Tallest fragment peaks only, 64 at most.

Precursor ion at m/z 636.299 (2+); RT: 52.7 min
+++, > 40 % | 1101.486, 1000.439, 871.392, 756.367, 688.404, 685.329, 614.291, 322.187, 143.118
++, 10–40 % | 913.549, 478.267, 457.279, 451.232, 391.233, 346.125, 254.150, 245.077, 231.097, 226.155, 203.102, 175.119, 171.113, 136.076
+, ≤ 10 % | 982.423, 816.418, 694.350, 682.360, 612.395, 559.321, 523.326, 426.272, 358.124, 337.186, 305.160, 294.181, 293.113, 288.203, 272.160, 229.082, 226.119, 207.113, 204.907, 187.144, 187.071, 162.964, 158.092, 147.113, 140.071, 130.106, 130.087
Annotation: y1 (175.119) | y2 (322.187) | y3 (451.232) | y4 (614.291) | y5 (685.329) | y6 (756.367) | y7 (871.392) | y8 (1000.439) | y9 (1101.486) | b2 (171.113) | b3 (272.160) | y1-17 (158.092) | y2-17 (305.160) | y8-18 (982.423) | b3-18 (254.150) | a2 (143.118) | internal-DA (187.071) | internal-TE-28 (203.102) | internal-TE (231.097) | internal-ED (245.077) | internal-YE (293.113) | internal-TED (346.125) | immonium Y (136.076)
Proposed peptides: {"GLTEDAAYEFR": 0.99}
Molecular formula: C56H82N14O20
Share of listed intensity explained: 71%
Backbone bonds with an ion: 9 of 10
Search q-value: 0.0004
Protein's organism: Mus musculus
Precursor neutral mass: 1270.583 Da
Peptide ends: one end was not made by the enzyme
Residues the ladder does not order: G1-L2

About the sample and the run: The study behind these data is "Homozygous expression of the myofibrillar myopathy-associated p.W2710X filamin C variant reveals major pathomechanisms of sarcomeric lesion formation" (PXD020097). Material from Mus musculus was analysed. The sample: material: soleus muscle fiber sarcoplasm, laser-microdissected; extract: tryptic digest. The digesting enzyme was trypsin. Recorded on Q Exactive.